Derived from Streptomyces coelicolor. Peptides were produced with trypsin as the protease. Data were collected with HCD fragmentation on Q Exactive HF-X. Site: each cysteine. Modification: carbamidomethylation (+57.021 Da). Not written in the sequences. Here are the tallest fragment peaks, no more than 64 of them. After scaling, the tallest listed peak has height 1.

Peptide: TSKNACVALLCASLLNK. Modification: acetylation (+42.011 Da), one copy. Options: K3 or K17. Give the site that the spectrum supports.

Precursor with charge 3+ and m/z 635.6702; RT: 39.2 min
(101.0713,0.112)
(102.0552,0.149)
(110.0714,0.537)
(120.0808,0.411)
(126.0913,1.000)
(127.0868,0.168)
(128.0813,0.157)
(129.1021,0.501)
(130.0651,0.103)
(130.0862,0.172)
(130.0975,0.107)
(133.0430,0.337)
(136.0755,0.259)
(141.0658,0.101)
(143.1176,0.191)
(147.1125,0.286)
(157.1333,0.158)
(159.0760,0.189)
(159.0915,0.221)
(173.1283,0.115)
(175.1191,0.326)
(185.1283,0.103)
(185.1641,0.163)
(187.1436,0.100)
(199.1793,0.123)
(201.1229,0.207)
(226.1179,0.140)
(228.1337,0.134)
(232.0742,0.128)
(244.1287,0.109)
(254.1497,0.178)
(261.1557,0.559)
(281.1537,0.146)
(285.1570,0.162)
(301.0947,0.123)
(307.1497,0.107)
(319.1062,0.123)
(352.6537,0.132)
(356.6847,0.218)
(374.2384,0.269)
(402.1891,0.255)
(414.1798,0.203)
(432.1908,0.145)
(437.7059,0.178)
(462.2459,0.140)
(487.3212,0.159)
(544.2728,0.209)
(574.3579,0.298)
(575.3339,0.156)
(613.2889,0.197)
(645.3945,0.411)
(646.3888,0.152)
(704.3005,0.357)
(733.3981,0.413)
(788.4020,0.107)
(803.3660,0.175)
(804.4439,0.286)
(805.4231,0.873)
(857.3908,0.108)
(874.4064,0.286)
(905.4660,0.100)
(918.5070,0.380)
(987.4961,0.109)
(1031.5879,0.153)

TSK[Acetyl]NACVALLCASLLNK, with K3 as the site. A modification at K3 accounts for y2 at 261.1557, y6 at 645.3945 and y7 at 805.4231, whereas one at K17 does not.

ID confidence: near certain, 98%
Peak labels: 126.0913 immonium K(ac)-NH3, 129.1021 y1-H2O, 130.0862 y1-NH3, 133.0430 immonium C(cam), 143.1176 immonium K(ac), 147.1125 y1, 244.1287 y2-NH3, 261.1557 y2, 301.0947 int(CAS-H2O), 319.1062 int(CAS), 352.6537 b6++, 374.2384 y3, 402.1891 b7++, 432.1908 int(LCAS), 437.7059 b8++, 487.3212 y4, 544.2728 b5, 574.3579 y5, 645.3945 y6, 704.3005 b6, 788.4020 y7-NH3, 803.3660 b7, 805.4231 y7, 857.3908 b8-NH3, 874.4064 b8, 918.5070 y8, 987.4961 b9, 1031.5879 y9